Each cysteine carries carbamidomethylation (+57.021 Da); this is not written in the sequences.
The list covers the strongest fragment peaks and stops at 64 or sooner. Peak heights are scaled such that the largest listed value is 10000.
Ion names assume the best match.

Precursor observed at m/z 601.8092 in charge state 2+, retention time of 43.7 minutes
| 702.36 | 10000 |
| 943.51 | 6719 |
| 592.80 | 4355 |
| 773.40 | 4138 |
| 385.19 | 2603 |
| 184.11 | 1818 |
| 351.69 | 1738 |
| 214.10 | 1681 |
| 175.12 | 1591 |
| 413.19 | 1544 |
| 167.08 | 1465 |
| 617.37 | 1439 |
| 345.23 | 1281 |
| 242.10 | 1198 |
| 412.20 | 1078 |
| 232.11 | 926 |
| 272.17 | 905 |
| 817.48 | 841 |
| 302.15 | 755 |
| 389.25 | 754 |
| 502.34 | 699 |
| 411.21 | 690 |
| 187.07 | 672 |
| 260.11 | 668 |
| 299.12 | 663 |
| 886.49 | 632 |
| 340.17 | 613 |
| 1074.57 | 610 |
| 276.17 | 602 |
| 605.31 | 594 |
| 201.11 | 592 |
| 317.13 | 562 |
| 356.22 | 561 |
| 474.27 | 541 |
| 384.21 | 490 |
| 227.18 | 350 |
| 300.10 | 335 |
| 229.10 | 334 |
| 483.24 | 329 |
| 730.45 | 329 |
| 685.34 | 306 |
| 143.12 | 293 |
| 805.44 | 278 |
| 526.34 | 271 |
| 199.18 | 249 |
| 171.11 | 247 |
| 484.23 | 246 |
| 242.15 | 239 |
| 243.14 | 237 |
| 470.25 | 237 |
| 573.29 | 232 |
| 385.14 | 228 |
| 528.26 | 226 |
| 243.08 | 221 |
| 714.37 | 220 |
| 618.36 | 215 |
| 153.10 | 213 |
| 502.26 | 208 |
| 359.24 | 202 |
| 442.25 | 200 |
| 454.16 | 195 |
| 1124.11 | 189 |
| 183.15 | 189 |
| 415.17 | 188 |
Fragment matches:
y1 +R	175.12
y3 +GI	345.23
y4 +E	474.27
y5 +M	605.31
y6 +P	702.36
y6++	351.69
y7 +A	773.40
y8 +L	886.49
y9 +G	943.51
b2 +QM	260.11
b3 +G	317.13
y6-NH3	685.34
b2-H2O	242.10
b2-NH3	243.08
b3-H2O	299.12
b3-NH3	300.10
b4-H2O	412.20
b4-NH3	413.19
b5-H2O	483.24
a2	232.11
precursor-H2O++	592.80
internal-GL-CO	143.12
internal-GL	171.11
internal-EG	187.07
internal-PM-CO	201.11
internal-PM	229.10
internal-GLA	242.15
internal-MGL	302.15
Rank 1: QMGLAPMEGIR
How sure: high
Formula: C50H87N15O15S2
Mass error: +7.6 ppm
Precursor neutral mass: 1201.604 Da
Stretches of unproven order: Q1-M2, G9-I10

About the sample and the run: The sample analysed here came from Homo sapiens. The experiment used HCD for fragmentation.